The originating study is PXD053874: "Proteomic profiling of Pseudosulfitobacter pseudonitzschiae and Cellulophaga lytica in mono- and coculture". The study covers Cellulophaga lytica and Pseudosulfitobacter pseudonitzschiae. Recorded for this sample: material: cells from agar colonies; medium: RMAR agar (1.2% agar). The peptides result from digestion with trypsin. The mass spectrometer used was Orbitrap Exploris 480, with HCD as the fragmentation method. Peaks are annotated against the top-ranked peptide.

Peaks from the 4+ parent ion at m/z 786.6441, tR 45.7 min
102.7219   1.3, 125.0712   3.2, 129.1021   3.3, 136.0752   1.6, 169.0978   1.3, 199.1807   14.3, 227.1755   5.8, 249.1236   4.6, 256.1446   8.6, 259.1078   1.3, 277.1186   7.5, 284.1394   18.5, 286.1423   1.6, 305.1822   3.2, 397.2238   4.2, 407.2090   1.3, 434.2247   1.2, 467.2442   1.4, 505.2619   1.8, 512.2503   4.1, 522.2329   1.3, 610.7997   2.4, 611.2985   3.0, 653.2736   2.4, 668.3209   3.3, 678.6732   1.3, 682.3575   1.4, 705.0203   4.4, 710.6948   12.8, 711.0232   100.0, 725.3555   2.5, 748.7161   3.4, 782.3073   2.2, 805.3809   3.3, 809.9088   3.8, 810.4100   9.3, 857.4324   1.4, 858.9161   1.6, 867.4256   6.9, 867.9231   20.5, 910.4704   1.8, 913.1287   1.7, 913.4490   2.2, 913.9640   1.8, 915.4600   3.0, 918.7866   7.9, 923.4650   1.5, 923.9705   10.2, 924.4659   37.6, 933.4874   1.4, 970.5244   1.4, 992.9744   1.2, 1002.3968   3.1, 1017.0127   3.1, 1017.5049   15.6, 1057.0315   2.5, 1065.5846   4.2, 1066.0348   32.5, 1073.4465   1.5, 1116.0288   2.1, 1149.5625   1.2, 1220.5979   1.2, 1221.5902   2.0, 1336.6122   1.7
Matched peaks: y3 +TMR (407.21), y4 +D (522.23), y5 +M (653.27), y6 +E (782.31), y8 +GY (1002.40), y9 +A (1073.45), y20(2+) (1116.03), y25(3+) (918.79), b2 +EF (277.12), b9 (970.52), b25(3+) (913.13), b2-H2O (259.11), a2 (249.12), immonium Y (136.08)
Best hit: EFIPAVQKGFEIAMKNGPLAGYEMDTMR, probability 90%
PTMs: none | Elemental formula: C140H219N35O41S3 | Calculated mass: 3142.5290 Da | Share of listed intensity explained: 10% | Cleavages seen: 10 of 27 | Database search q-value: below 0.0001 | Measured neutral mass: 3142.547 Da | Order taken from the database: E1-F2, P4-K8, F10-L19, G21-Y22, T26-R28
Probably co-isolated: LLPWIDGLLDASEKHYAETGK, charge 3, m/z 786.08; its peaks: b2 (227.18), y3 (305.18), y4 (434.22), y5 (505.26), y6 (668.32), y7 (805.38), y10 (1149.56), y11 (1220.60)